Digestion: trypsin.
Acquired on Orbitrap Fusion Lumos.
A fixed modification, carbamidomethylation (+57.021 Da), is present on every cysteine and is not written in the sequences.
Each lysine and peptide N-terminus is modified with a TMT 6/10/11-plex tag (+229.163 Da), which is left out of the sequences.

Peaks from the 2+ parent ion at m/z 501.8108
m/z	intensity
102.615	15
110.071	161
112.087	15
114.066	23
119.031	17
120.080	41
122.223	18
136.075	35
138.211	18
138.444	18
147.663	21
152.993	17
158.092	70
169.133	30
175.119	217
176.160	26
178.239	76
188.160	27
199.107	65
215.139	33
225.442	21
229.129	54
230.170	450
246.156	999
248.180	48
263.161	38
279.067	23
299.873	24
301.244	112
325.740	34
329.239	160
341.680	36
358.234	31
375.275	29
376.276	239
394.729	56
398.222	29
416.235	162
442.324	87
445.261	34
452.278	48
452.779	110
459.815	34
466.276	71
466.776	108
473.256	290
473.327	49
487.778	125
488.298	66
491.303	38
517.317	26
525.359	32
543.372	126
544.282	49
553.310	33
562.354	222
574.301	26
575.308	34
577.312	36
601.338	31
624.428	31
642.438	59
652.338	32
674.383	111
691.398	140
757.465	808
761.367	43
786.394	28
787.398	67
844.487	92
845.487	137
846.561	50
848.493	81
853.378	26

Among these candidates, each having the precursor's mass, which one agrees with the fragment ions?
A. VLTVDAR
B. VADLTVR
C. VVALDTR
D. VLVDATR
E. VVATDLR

A, VLTVDAR. b and y ions matched in the spectrum: 8 for A, 3 for B, 4 for C, 4 for D and 4 for E.

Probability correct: 0.98
Matched peaks:
112.087	imm R-NH3
158.092	y1-NH3
175.119	y1
215.139	int. LT
229.129	y2-NH3
230.170	whole tag
246.156	y2
301.244	a1
329.239	b1
442.324	b2
525.359	b3-H2O
543.372	b3
624.428	b4-H2O
642.438	b4
674.383	y6
757.465	b5